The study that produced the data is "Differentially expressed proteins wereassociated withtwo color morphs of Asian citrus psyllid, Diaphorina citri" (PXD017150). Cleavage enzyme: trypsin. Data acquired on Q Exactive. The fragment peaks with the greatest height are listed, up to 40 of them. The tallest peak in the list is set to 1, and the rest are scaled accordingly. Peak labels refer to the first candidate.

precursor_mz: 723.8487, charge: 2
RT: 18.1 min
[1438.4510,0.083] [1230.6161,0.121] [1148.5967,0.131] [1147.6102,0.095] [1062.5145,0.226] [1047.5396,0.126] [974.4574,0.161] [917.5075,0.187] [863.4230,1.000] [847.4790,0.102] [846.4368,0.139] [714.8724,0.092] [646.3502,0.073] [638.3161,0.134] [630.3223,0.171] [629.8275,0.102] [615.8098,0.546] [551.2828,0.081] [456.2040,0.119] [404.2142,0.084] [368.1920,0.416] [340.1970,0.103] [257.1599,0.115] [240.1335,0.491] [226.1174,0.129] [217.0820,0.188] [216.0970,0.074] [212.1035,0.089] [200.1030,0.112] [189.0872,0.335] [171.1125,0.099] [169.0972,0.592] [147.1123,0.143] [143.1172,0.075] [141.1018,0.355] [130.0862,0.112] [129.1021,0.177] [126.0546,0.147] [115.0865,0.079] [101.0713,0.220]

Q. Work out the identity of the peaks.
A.
y1 +K	147.11
y3 +QE	404.21
y4 +F	551.28
y5 +S	638.32
y7 +PQ	863.42
y9 +AQ	1062.51
y11 +PA	1230.62
y11^2+	615.81
b2 +SE	217.08
b5 +PAA	456.20
y1-H2O	129.10
y1-NH3	130.09
y8-NH3	974.46
a2	189.09
PA-CO internal	141.10
PA internal	169.10
AQ internal	200.10
QS internal	216.10
QP internal	226.12
PAA internal	240.13
PAAQ internal	368.19
imm(Q)	101.07

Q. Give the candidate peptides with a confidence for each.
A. SEPAAQPQSFQEK
Estimated probability: 99%

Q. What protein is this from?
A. LOW QUALITY PROTEIN: uncharacterized protein LOC103520694 (LOC103520694, A0A3Q0JK34), residues 584 to 596.

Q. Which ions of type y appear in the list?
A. y1, y3, y4, y5, y7, y9 and y11.